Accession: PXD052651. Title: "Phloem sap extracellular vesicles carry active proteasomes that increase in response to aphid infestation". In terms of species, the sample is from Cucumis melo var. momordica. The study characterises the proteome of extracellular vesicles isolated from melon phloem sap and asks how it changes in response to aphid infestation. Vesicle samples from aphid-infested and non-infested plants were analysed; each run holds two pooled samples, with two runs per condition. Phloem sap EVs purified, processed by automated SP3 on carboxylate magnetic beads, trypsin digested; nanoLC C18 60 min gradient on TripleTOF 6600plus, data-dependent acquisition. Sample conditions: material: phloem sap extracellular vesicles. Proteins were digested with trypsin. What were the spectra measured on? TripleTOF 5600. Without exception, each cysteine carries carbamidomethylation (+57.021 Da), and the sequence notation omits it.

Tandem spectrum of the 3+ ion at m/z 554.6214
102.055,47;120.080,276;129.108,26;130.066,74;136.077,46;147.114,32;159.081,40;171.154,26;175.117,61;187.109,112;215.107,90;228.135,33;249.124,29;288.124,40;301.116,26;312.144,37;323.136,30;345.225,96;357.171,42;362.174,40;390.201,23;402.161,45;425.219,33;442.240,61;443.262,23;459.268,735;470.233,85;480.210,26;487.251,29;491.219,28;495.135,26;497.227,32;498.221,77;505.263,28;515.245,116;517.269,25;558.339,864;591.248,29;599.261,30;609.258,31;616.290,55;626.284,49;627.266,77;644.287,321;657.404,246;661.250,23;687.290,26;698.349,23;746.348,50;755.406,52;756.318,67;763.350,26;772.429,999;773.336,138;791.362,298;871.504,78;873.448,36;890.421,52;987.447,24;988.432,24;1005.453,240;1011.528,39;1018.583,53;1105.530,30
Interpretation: TGENLEFVDVVNGLR [99%]
Chemical formula: C72H116N20O25
Intensity explained: 81%
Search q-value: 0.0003
Taxon: Cucumis melo
Marked peaks: imm E at 102.055, imm F at 120.080, y1 at 175.117, int. NL at 228.135, b3 at 288.124, int. GEN at 301.116, y3 at 345.225, int. FVD at 362.174, int. LEF at 390.201, b4 at 402.161, y4-NH3 at 442.240, y4 at 459.268, a5 at 487.251, b5-H2O at 497.227, b5-NH3 at 498.221, b5 at 515.245, y5 at 558.339, a6 at 616.290, b6-H2O at 626.284, b6-NH3 at 627.266, b6 at 644.287, y6 at 657.404, y7-NH3 at 755.406, y7 at 772.429, b7-H2O at 773.336, b7 at 791.362, y8 at 871.504, b8 at 890.421, b9-H2O at 987.447, b9-NH3 at 988.432, b9 at 1005.453, y9 at 1018.583